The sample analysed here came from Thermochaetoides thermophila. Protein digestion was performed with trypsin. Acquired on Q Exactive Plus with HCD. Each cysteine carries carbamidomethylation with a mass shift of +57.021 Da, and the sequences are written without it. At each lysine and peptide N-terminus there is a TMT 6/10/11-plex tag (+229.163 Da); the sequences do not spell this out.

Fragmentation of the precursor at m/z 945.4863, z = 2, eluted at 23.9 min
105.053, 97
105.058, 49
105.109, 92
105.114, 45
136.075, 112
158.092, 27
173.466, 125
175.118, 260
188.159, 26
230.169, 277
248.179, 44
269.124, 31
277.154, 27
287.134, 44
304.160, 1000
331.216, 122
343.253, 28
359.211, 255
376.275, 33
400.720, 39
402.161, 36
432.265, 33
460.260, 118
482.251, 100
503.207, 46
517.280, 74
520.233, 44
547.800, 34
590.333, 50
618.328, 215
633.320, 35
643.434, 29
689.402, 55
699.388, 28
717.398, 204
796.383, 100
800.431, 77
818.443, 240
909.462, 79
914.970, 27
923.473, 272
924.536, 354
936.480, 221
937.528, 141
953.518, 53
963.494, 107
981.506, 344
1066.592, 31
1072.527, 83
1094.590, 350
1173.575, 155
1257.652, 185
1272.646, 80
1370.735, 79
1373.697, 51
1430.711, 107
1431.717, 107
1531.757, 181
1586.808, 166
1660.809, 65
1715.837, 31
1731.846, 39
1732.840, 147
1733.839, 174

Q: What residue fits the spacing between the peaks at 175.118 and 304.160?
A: Gap: 129.042 | Match: glutamate (E) | Residue mass: 129.043

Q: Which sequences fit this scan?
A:
* ETGTVTYIYITDER, probability 99%

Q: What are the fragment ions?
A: 175.118 y1, 304.160 y2, 520.233 y4, 633.320 y5, 796.383 y6, 909.462 y7, 1072.527 y8, 1173.575 y9, 1272.646 y10, 1373.697 y11, 1430.711 y12, 1531.757 y13, 359.211 b1, 460.260 b2, 517.280 b3, 618.328 b4, 717.398 b5, 818.443 b6, 981.506 b7, 1094.590 b8, 1257.652 b9, 1370.735 b10, 1586.808 b12, 1715.837 b13, 158.092 y1-NH3, 287.134 y2-NH3, 402.161 y3-NH3, 503.207 y4-NH3, 699.388 b5-H2O, 800.431 b6-H2O, 963.494 b7-H2O, 331.216 a1, 432.265 a2, 590.333 a4, 689.402 a5, 1066.592 a8, 936.480 precursor-H2O²⁺, 277.154 internal-YI, 136.075 immonium Y, 230.169 intact tag, 1431.717 y12 iso1

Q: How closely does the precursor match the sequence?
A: Theory gives m/z 945.4883; the error is then -2.2 ppm.

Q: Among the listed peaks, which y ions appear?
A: y1, y2, y4, y5, y6, y7, y8, y9, y10, y11, y12 and y13.